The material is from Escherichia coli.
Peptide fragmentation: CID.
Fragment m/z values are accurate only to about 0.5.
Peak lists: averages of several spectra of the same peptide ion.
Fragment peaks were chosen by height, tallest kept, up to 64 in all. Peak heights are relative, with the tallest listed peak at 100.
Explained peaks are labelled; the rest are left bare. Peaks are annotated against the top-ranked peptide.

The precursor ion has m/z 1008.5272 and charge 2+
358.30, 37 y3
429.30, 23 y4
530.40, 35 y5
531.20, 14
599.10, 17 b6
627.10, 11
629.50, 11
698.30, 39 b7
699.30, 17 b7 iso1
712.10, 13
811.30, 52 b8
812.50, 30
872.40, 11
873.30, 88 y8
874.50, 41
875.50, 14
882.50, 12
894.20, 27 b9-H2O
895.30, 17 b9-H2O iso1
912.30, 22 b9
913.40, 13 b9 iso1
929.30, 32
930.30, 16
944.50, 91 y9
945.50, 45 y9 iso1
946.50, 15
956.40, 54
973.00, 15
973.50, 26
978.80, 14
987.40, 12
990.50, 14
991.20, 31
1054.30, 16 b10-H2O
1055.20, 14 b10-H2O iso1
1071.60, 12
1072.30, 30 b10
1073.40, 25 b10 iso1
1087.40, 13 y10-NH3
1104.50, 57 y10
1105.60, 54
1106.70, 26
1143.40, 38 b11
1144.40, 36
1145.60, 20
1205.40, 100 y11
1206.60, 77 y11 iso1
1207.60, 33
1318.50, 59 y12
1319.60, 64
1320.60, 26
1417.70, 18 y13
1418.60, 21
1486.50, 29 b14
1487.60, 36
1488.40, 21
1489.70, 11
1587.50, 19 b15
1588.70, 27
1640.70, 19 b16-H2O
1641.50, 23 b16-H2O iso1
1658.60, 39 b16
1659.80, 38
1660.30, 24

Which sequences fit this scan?
VADELAVITC(cam)APFVTAPNK [secure, 99%]

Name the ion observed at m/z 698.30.
The ion observed at m/z 698.30 is b7. It represents the first 7 residues (VADELAV), charge 1+.